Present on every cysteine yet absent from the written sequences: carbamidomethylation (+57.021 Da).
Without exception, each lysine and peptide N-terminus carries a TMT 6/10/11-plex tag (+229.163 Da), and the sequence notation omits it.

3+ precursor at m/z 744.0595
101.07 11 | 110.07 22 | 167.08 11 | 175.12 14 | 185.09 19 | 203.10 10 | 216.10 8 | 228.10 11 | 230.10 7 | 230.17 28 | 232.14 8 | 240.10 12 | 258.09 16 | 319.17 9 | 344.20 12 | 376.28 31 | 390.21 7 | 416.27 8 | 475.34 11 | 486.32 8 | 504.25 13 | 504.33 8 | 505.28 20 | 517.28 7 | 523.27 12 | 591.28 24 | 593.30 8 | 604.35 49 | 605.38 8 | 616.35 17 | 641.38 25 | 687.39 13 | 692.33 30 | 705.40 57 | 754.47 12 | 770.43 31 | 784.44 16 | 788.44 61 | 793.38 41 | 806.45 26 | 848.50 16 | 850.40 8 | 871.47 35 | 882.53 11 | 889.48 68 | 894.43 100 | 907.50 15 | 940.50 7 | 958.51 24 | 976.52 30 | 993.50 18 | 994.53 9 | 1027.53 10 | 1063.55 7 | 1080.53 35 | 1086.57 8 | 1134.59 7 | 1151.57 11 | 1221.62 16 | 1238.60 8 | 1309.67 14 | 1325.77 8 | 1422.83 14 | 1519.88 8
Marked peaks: 175.12 [y1 +R], 848.50 [y8], 1309.67 [y12], 517.28 [b3 +AES], 616.35 [b4 +V], 784.44 [b6 +PA], 110.07 [imm H], 230.17 [whole tag]
Top hit: AESVPAHPCGFPAPLPPTR [0.85]; other [0.15]
PTMs: only the fixed ones
Formula: C98[13C]4H157N26[15N]O27S
Theoretical neutral mass: 2229.1567 Da
Mass error: -0.0 ppm
Matched intensity: 11%
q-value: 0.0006
Protein: Rho GTPase-activating protein 32 (ARHGAP32, A7KAX9)
Position in protein: 1399-1417
Taxon: Homo sapiens
Order taken from the database: A1-S3, P5-A6, P8-F11, P12-T18

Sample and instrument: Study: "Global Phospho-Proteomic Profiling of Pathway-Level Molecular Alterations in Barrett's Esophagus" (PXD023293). This one is from Homo sapiens. Recorded for this sample: material: esophageal biopsy; multiplexed: Barrett's esophagus, paired adjacent normal and non-Barrett's control biopsies. Protease used: trypsin. For these measurements the instrument was Q Exactive HF-X. Charge deconvolution was applied to those fragments whose charge was readable.